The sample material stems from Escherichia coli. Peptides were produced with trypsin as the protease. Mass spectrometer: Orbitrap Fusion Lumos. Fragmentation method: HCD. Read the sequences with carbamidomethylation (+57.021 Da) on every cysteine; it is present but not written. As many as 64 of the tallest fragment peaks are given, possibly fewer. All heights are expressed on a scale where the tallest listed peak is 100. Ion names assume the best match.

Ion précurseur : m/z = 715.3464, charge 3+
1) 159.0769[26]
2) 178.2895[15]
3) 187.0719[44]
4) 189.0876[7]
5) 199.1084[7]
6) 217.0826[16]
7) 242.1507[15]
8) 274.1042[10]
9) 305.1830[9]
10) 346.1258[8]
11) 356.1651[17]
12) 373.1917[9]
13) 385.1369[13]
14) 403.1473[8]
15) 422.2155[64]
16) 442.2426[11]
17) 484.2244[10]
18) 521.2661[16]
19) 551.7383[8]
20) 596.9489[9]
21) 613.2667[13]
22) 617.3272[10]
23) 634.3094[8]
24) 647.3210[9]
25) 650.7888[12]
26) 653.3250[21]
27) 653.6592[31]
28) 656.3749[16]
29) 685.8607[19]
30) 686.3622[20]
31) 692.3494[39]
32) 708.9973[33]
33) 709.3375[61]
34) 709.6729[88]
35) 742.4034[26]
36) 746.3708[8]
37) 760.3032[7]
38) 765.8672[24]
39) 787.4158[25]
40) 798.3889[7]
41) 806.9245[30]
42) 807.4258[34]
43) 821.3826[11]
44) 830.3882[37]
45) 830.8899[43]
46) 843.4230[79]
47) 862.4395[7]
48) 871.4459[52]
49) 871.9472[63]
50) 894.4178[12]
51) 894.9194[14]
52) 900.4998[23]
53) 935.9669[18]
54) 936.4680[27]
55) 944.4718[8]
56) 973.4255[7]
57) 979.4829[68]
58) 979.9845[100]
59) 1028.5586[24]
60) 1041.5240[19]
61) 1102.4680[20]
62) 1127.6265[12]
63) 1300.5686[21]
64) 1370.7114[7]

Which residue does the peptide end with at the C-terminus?
Lysine, i.e. K.

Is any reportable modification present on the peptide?
Nope.

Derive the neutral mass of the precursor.
Applying (m/z − 1.00728) × 3 yields 2143.017 Da.

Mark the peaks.
159.0769 -> a2, 187.0719 -> b2, 274.1042 -> b3, 305.1830 -> y3, 346.1258 -> int(ESE), 373.1917 -> int(QLM), 385.1369 -> b4-H2O, 403.1473 -> b4, 442.2426 -> y4, 653.3250 -> y17+++, 653.6592 -> y17+++ isotope, 656.3749 -> y6, 685.8607 -> y12++, 686.3622 -> y12++ isotope, 709.3375 -> precursor-H2O+++, 709.6729 -> precursor-NH3+++, 742.4034 -> y13++, 787.4158 -> y7, 806.9245 -> y14++, 807.4258 -> y14++ isotope, 862.4395 -> y15-H2O++, 871.4459 -> y15++, 871.9472 -> y15++ isotope, 900.4998 -> y8, 935.9669 -> y16++, 936.4680 -> y16++ isotope, 979.4829 -> y17++, 979.9845 -> y17++ isotope, 1028.5586 -> y9, 1127.6265 -> y10, 1370.7114 -> y12

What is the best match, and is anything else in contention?
GESEEELDQVQLMTLHASK [confident]